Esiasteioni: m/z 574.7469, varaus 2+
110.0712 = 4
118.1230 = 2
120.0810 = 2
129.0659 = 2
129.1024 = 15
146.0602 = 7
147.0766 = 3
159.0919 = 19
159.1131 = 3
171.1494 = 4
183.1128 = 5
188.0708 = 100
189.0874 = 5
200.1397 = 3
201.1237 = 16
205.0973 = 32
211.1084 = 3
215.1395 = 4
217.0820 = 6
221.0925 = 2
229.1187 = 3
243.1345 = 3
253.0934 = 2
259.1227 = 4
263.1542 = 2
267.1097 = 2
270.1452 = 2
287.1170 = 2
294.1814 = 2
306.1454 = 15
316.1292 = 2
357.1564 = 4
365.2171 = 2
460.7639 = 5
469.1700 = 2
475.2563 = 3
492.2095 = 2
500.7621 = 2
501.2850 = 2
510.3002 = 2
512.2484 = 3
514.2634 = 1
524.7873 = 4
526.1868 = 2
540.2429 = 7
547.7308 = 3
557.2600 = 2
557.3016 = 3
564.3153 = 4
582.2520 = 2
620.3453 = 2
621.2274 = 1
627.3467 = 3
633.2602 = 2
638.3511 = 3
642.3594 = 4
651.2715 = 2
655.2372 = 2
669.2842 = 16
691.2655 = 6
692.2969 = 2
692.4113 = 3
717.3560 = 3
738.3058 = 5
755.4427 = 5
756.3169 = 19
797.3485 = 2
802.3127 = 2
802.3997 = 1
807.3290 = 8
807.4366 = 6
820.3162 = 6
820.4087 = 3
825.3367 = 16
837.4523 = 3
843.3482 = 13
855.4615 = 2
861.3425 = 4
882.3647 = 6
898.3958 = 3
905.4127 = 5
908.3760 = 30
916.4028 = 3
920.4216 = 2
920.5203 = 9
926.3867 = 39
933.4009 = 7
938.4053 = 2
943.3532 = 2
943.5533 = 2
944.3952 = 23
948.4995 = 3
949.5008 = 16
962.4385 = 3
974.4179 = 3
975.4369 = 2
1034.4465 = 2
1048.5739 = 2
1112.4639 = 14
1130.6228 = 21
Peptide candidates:
1) SSIDHESSTW: 99%
PTMs: none; Error: +0.9 ppm; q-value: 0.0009; Protein match: NudC domain-containing protein 1 (NUDCD1, Q96RS6); Taxon: Homo sapiens; Order taken from the database: D4-H5
Explained peaks: 110.0712: immonium H; 147.0766: a(2); 159.0919: immonium W; 205.0973: y(1); 270.1452: b(3)-H2O; 306.1454: y(2); 469.1700: internal-DHES; 512.2484: a(5); 540.2429: b(5); 651.2715: b(6)-H2O; 669.2842: b(6); 738.3058: b(7)-H2O; 756.3169: b(7); 825.3367: b(8)-H2O; 843.3482: b(8); 861.3425: y(7); 916.4028: a(9); 926.3867: b(9)-H2O; 944.3952: b(9); 974.4179: y(8)

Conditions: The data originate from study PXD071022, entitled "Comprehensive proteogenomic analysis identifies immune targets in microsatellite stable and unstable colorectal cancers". Organism(s): Homo sapiens. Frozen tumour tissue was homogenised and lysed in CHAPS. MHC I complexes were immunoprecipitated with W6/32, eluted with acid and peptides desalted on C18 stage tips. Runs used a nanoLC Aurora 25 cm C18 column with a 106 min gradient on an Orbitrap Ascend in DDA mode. Sample conditions: material: primary tumor tissue (large intestine); clinical group: colorectal adenocarcinoma; extract: HLA class I peptides (W6/32 immunoprecipitation). Note that the peptides were measured with no protease digestion. Instrument used: Orbitrap Ascend.